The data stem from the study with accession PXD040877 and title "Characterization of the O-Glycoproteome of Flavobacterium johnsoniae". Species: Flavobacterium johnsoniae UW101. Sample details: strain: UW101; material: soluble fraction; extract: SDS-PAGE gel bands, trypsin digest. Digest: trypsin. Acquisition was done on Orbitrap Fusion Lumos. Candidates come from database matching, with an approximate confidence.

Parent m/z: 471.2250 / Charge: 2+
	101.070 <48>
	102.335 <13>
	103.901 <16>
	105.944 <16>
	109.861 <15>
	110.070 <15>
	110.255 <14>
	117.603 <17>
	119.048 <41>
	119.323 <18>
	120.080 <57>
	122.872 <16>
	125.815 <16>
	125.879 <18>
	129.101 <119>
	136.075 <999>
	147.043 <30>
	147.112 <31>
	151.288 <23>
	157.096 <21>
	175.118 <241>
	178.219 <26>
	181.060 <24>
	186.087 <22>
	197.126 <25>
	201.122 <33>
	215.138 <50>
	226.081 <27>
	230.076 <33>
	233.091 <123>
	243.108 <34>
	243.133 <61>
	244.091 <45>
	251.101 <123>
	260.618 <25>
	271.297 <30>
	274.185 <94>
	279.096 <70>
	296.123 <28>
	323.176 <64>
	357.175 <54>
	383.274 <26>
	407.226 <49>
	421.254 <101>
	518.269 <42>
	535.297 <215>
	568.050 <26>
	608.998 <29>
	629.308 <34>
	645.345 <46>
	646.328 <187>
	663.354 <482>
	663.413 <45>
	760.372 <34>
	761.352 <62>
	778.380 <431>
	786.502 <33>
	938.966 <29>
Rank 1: YDQNFVR, 99%
Monoisotopic mass: 940.4403 Da; Mass error: -5.1 ppm; Share of listed intensity explained: 70%; Protein match: Membrane protein SpoIIM required for sporulation (Fjoh_2232, A5FHQ6); Protein positions: 120-126; Residues whose order the peaks leave open: none
Assigned peaks:
101.070	immonium Q
120.080	immonium F
136.075	immonium Y
175.118	y1
243.108	internal QN
244.091	internal DQ
251.101	a2
274.185	y2
279.096	b2
421.254	y3
518.269	y4-NH3
535.297	y4
646.328	y5-NH3
663.354	y5
760.372	y6-H2O
761.352	y6-NH3
778.380	y6